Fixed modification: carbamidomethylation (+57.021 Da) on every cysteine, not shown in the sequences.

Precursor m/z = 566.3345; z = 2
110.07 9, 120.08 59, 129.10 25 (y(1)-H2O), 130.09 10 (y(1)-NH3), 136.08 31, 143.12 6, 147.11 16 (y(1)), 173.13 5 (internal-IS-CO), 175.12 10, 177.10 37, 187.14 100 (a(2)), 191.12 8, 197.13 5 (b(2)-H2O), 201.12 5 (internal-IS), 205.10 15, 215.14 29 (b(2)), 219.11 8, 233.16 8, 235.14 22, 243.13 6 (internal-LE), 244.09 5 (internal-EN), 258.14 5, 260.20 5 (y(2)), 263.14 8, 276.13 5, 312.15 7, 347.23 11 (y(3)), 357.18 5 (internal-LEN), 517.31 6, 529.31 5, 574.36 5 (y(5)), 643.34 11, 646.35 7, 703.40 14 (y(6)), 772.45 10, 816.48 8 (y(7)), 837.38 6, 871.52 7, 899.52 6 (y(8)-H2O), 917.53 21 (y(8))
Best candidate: TLTLENISLK
ID confidence: 99%
Mods: none
Molecular formula: C50H90N12O17
Calculated mass: 1130.6547 Da
Precursor error: -0.2 ppm
Intensity explained: 49%
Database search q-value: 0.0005

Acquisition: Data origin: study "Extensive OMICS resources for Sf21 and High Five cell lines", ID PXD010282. The study covers Spodoptera frugiperda and Trichoplusia ni. Sample conditions: strain: Sf21; material: cells; extract: tryptic peptides, high pH reversed-phase prefractionated; method: MaxQuant Andromeda peak list, HCD FTMS. Peptides were generated by digestion with trypsin. Fragment peaks have been charge-reduced to 1+ wherever their charge could be determined.